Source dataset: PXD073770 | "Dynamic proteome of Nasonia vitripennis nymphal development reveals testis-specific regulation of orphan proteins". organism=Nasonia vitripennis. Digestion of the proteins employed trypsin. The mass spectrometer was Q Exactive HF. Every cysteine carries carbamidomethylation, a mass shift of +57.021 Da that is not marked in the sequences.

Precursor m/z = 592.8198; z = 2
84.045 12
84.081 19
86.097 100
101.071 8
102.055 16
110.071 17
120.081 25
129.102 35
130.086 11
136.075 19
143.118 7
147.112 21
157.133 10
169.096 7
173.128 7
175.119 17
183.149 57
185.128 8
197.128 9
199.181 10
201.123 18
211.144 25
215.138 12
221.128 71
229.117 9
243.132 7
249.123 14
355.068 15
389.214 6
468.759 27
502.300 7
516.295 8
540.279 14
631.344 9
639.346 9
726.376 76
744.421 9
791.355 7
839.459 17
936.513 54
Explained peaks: 175.119 [y1 +R] | 540.279 [y4 +YTT] | 639.346 [y5 +V] | 726.376 [y6 +S] | 839.459 [y7 +I] | 936.513 [y8 +P] | 468.759 [y8++] | 249.123 [b2 +TF] | 221.128 [a2] | 173.128 [int IS-CO] | 183.149 [int PI-CO] | 201.123 [int IS] | 211.144 [int PI] | 86.097 [imm L/I] | 120.081 [imm F] | 136.075 [imm Y]
Best candidate: TFPISVYTTR
Reliability: very high
Chemical formula: C55H85N13O16
Bonds covered: 6 of 9
Precursor neutral mass: 1183.625 Da